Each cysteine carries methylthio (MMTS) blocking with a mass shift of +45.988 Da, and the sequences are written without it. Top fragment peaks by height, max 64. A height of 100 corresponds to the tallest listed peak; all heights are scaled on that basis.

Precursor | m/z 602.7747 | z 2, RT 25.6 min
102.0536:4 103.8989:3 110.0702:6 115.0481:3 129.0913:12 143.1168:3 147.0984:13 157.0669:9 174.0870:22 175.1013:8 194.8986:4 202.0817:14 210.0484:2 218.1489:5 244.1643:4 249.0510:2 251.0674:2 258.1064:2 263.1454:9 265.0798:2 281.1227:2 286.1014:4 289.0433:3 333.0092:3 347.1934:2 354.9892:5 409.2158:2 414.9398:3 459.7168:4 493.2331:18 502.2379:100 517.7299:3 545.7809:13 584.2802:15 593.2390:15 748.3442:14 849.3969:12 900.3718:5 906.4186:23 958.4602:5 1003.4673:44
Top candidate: NSPGTSDAQEAK, 0.99
Modified residues: none; Mass error: -1.6 ppm; Share of listed intensity explained: 62%; Protein: Chaperone protein DnaK (HPBE_LOCUS22398, A0A3P8BXD4); Stretches of unproven order: N1-S2, S6-Q9, A11-K12
Annotated peaks: 102.0536 is E immonium | 174.0870 is a2 | 202.0817 is b2 | 218.1489 is y2 | 258.1064 is internal QE | 281.1227 is b3-H2O | 347.1934 is y3 | 493.2331 is y10-H2O²⁺ | 502.2379 is y10²⁺ | 748.3442 is y7 | 849.3969 is y8 | 906.4186 is y9 | 1003.4673 is y10

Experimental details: The sample comes from Heligmosomoides polygyrus bakeri. Digestion protease: trypsin. MS instrument: LTQ Orbitrap Elite.